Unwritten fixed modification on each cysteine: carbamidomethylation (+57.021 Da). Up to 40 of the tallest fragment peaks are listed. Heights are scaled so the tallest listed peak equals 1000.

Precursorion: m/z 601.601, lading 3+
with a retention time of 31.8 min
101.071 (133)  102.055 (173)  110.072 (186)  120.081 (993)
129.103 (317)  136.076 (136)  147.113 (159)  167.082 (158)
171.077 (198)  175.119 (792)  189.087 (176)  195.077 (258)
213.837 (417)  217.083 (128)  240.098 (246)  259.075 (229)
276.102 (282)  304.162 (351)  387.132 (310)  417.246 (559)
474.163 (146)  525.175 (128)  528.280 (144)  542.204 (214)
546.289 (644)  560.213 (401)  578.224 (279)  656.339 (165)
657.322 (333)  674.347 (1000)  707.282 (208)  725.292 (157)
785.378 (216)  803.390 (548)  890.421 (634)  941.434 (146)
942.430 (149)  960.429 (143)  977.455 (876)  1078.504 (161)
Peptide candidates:
* QM(+15.99)QSSFTSSEQELER, 99%
Calculated mass: 1801.7789 Da | Matched intensity: 81% | Bonds covered: 11 of 14 | Protein: Kinectin (KTN1, Q86UP2) | Organism: Homo sapiens | Order taken from the database: Q1-M2, Q3-S5
Peaks accounted for:
101.071 (133) [a1]  102.055 (173) [immonium E]  110.072 (186) [unassigned]  120.081 (993) [immonium F]
129.103 (317) [unassigned]  136.076 (136) [unassigned]  147.113 (159) [unassigned]  167.082 (158) [unassigned]
171.077 (198) [int. TS-18]  175.119 (792) [y1]  189.087 (176) [int. TS]  195.077 (258) [unassigned]
213.837 (417) [unassigned]  217.083 (128) [int. SE]  240.098 (246) [unassigned]  259.075 (229) [b2-17]
276.102 (282) [b2]  304.162 (351) [y2]  387.132 (310) [b3-17]  417.246 (559) [y3]
474.163 (146) [b4-17]  525.175 (128) [unassigned]  528.280 (144) [y4-18]  542.204 (214) [unassigned]
546.289 (644) [y4]  560.213 (401) [b5-18]  578.224 (279) [b5]  656.339 (165) [y5-18]
657.322 (333) [y5-17]  674.347 (1000) [y5]  707.282 (208) [b6-18]  725.292 (157) [b6]
785.378 (216) [y6-18]  803.390 (548) [y6]  890.421 (634) [y7]  941.434 (146) [unassigned]
942.430 (149) [unassigned]  960.429 (143) [y8-17]  977.455 (876) [y8]  1078.504 (161) [y9]

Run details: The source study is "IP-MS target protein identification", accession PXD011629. Monoclonal antibodies were used to immunoprecipitate their target proteins from cell culture extracts, maize or zebrafish tissue lysates. The specific bands, identified by comparison with a negative antibody control on SDS-PAGE and Western blot, were excised and analysed by LC-MS/MS to identify the antigen. The sample: material: SDS-PAGE gel band of immunoprecipitate; treatment: immunoprecipitation with monoclonal antibody; extract: antibody pull-down, in-gel digest. Cleavage enzyme: trypsin. The method of fragmentation was HCD.